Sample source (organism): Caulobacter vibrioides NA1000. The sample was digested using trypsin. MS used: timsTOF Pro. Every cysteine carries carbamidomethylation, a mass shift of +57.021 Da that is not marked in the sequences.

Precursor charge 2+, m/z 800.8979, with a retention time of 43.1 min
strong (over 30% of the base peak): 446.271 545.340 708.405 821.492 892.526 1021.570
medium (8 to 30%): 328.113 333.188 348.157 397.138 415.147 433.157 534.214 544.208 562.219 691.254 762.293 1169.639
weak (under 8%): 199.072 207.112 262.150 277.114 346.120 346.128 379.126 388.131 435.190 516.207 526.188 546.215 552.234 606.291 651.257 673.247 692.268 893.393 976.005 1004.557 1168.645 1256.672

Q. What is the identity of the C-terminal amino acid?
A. R, that is, arginine.

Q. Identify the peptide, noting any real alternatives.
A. ESESFEALYVLASR - 0.99

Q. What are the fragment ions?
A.
b2-H2O	199.072
y2	262.150
b3-H2O	328.113
y3	333.188
b3	346.128
FEA internal	348.157
b4-H2O	415.147
b4	433.157
SFEA internal	435.190
y4	446.271
y5	545.340
b5-H2O	562.219
b6-H2O	691.254
y6	708.405
b7-H2O	762.293
y7	821.492
y8	892.526
b8	893.393
y9-NH3	1004.557
y9	1021.570
y10	1168.645

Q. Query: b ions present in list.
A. b3, b4 and b8.